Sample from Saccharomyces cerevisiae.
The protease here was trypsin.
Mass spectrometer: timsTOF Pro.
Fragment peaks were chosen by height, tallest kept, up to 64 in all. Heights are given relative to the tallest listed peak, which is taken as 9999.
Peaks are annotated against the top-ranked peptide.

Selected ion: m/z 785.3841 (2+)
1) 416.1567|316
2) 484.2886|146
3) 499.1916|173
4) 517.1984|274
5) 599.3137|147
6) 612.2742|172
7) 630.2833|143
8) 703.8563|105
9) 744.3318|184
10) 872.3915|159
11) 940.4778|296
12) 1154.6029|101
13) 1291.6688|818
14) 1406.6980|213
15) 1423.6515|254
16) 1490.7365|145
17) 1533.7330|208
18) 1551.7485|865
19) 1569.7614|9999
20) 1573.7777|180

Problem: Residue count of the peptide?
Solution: It has 13 residues.

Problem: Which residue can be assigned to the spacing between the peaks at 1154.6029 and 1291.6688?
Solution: They sit 137.0659 apart, and that matches histidine (H) (residue mass 137.0589).

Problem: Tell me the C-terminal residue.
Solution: Lysine, i.e. K.

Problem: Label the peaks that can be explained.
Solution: 484.2886 [y(4)] | 599.3137 [y(5) +D] | 940.4778 [y(8) +NQV] | 1154.6029 [y(10) +TI] | 1291.6688 [y(11) +H] | 1406.6980 [y(12) +D] | 703.8563 [y(12)(2+)] | 416.1567 [b(3) +YDH] | 517.1984 [b(4) +T] | 630.2833 [b(5) +I] | 744.3318 [b(6) +N] | 872.3915 [b(7) +Q] | 1423.6515 [b(12)] | 499.1916 [b(4)-H2O] | 612.2742 [b(5)-H2O] | 1569.7614 [precursor]

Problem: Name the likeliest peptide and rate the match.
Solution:
1) YDHTINQVDSLHK, very strong